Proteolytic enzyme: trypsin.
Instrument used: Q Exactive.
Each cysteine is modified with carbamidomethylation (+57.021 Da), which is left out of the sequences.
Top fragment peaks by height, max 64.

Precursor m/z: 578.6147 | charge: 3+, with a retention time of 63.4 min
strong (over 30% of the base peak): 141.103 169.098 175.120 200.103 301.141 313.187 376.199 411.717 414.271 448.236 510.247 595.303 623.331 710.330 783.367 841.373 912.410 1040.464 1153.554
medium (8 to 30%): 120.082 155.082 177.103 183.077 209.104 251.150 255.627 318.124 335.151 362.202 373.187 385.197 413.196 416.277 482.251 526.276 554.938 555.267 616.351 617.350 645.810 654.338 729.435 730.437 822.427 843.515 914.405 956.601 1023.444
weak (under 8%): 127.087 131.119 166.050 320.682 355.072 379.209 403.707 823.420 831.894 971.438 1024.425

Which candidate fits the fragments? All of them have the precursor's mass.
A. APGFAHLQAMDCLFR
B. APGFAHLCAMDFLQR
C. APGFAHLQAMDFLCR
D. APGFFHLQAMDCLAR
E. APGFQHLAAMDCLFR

Choice C (APGFAHLQAMDFLCR). How many b and y ions match? 14 for A, 8 for B, 16 for C, 5 for D and 12 for E.

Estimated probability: 99%
Peak assignments: 175.120: y1, 335.151: y2, 448.236: y3, 595.303: y4, 710.330: y5, 841.373: y6, 912.410: y7, 1040.464: y8, 1153.554: y9, 645.810: y10²⁺, 783.367: y13²⁺, 831.894: y14²⁺, 554.938: y14³⁺, 169.098: b2, 373.187: b4, 822.427: b8, 411.717: b8²⁺, 318.124: y2-NH3, 1023.444: y8-NH3, 141.103: a2, 127.087: internal PG-CO, 155.082: internal PG, 209.104: internal AH, 251.150: internal HL, 379.209: internal HLQ, 413.196: internal GFAH, 510.247: internal PGFAH, 623.331: internal PGFAHL, 120.082: imm. F
Probable second peptide in the scan: AQLLLAMPGLK (2+), giving 200.103: b2, 313.187: b3, 414.271: y4, 616.351: y6, 729.435: y7